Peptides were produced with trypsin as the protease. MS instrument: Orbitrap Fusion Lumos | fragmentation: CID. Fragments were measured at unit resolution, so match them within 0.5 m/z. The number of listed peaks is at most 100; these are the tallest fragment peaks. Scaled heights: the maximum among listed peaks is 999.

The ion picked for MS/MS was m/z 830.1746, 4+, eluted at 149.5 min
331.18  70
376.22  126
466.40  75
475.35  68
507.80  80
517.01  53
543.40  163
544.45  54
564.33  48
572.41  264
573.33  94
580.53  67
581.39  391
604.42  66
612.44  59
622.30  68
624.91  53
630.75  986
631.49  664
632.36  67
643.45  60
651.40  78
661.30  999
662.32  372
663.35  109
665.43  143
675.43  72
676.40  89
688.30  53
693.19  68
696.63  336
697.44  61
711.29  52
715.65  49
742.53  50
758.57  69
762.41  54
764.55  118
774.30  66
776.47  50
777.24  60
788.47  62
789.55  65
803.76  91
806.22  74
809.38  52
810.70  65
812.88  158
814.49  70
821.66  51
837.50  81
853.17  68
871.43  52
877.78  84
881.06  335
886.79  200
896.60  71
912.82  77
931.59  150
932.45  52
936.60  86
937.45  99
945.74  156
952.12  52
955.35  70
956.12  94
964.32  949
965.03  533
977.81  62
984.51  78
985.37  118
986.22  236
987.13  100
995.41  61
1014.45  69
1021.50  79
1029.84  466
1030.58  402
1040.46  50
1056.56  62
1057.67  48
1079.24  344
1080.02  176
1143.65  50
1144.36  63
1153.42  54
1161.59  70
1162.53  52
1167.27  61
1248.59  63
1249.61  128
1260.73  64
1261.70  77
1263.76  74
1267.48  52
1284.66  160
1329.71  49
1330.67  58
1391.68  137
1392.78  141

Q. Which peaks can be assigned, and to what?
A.
  543.40 b3+
  544.45 b3+ isotope
  564.33 y4+
  581.39 b9++
  612.44 b4-H2O+
  661.30 y5+
  662.32 y5+ isotope
  665.43 y11++
  696.63 b11++
  758.57 y13++
  931.59 b7+
  932.45 b7+ isotope
  936.60 b15-H2O++
  945.74 b15++
  964.32 y16++
  986.22 b16-H2O++
  1029.84 y17++
  1079.24 y18++
  1161.59 b9+
  1162.53 b9+ isotope
  1260.73 b10+
  1329.71 y11+
  1391.68 b11+
  1392.78 b11+ isotope

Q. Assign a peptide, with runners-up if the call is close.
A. [TMT6plex]-TVLSPGFTEVMPWQSVPLEESLPTC[Carbamidomethyl]QR
How sure: 0.99

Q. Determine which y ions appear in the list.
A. y4, y5, y11, y13, y16, y17 and y18.

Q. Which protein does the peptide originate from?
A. DNA topoisomerase 3-beta-1 (TOP3B, O95985), residues 446 to 472.